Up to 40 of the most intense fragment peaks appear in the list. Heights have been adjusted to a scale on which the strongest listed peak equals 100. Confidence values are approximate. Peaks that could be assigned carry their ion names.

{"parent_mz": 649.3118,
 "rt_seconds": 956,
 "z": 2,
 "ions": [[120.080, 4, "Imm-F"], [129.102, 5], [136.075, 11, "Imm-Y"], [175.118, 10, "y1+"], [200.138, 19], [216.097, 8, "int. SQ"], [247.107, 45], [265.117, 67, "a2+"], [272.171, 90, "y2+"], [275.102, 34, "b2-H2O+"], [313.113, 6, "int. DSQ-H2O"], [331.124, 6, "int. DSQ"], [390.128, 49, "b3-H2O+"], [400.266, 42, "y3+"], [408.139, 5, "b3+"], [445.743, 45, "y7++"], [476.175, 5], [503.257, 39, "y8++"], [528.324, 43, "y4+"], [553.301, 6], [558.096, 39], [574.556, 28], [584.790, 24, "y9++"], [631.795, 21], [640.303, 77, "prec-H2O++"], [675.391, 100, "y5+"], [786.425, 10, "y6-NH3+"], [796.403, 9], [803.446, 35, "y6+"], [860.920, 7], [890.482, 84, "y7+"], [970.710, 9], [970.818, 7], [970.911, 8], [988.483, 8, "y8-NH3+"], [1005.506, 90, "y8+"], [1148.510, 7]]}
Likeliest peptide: EYDSQFQKPR (99%)
Formula: C57H84N16O19 | Matched intensity: 80% | Observed mass: 1296.609 Da | Residues whose order the peaks leave open: none

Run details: This sample is of Spironucleus salmonicida origin. The study looks at the endocytic system of Giardia lamblia and related metamonads, including clathrin heavy chain (CHC) and light chain across lineages. For Spironucleus salmonicida, HA-tagged CHC interactors were identified by native (non-cross-linked) co-immunoprecipitation, with co-IPs from non-transgenic wild-type parasites as controls. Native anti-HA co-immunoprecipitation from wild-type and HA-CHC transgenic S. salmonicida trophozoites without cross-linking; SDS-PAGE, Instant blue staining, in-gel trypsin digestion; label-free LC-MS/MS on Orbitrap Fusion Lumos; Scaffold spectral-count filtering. Recorded for this sample: extract: native anti-HA co-immunoprecipitation eluate. Proteins were digested with trypsin. Source instrument: Orbitrap Fusion Lumos.